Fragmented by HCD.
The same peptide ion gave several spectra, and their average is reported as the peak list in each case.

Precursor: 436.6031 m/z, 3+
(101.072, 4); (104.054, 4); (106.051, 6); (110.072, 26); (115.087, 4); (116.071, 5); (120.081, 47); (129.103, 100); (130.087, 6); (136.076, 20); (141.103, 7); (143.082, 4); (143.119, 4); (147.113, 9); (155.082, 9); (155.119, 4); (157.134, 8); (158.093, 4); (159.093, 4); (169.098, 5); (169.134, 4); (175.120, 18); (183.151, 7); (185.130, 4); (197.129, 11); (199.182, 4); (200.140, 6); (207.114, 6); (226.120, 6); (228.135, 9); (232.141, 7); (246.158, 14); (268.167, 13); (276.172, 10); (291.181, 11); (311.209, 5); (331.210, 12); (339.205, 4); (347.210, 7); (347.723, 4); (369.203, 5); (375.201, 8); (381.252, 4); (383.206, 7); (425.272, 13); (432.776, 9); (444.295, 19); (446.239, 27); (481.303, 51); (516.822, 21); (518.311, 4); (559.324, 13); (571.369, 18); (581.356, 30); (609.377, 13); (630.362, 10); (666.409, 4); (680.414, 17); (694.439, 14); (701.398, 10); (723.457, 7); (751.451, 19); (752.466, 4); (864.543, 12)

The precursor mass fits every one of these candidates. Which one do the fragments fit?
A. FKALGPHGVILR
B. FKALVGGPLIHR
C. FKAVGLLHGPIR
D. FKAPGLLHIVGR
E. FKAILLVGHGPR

Best fit: D
A count of matched b and y ions gives 8 for A, 6 for B, 5 for C, 13 for D and 5 for E.

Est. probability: 0.99
Assigned peaks: 110.072 [imm(H)], 120.081 [imm(F)], 158.093 [y1-NH3], 175.120 [y1], 226.120 [int(APG)], 232.141 [y2], 268.167 [int(PGL)], 276.172 [b2], 291.181 [y5^2+], 331.210 [y3], 339.205 [int(APGL)], 347.210 [b3], 347.723 [y6^2+], 381.252 [int(PGLL)], 432.776 [y8^2+], 444.295 [y4], 481.303 [y9^2+], 516.822 [y10^2+], 518.311 [int(PGLLH)], 581.356 [y5], 694.439 [y6]